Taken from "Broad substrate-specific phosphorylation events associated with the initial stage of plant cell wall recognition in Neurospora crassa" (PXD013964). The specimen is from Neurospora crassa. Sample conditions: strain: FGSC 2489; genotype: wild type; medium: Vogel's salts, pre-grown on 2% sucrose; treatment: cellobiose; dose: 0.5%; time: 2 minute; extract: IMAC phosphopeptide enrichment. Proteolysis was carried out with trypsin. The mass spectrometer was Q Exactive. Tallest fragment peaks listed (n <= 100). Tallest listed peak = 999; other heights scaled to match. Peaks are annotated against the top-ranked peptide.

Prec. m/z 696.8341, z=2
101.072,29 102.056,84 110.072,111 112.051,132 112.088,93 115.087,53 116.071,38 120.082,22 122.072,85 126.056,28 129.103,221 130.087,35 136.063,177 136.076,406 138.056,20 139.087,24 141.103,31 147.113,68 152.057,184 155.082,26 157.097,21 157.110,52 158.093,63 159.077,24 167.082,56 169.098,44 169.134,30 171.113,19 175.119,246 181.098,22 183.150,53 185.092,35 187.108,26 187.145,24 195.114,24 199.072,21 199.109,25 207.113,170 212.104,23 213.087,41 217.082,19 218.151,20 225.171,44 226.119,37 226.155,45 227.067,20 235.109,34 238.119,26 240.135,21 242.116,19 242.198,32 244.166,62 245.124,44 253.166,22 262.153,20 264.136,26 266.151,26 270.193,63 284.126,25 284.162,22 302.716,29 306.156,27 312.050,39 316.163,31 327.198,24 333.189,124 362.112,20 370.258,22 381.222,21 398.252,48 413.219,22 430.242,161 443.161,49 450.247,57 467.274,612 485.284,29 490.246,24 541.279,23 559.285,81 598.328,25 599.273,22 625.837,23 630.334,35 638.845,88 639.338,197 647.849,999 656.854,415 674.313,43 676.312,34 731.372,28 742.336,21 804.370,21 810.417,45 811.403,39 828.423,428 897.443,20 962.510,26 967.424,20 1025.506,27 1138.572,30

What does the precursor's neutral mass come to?
Evaluating 2 × (m/z − 1.00728) gives 1391.654 Da.

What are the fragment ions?
y1 = 175.119; y2 = 262.153; y3 = 333.189; y7 = 731.372; y8 = 828.423; b2 = 270.193; b3 = 398.252; y1-H2O = 157.110; y1-NH3 = 158.093; y2-NH3 = 245.124; y3-NH3 = 316.163; y8-H2O = 810.417; y8-NH3 = 811.403; y9-H3PO4 = 897.443; y10-H3PO4 = 1025.506; b2-NH3 = 253.166; b3-NH3 = 381.222; b4-H3PO4 = 467.274; b6-NH3 = 742.336; b9-H3PO4 = 962.510; a2 = 242.198; a3 = 370.258; precursor-H3PO4 2+ = 647.849; internal PPA = 266.151; internal S(+79.97)PP = 362.112; immonium Q = 101.072; immonium E = 102.056; immonium R-NH3 = 112.088

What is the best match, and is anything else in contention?
RLQS(+79.97)PPATEASR
Posterior probability: 0.99

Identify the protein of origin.
Protein phosphatase 4 core regulatory subunit R2 (NCU00900, Q7SCV4), residues 479 to 490.

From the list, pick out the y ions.
y1, y2, y3, y7 and y8.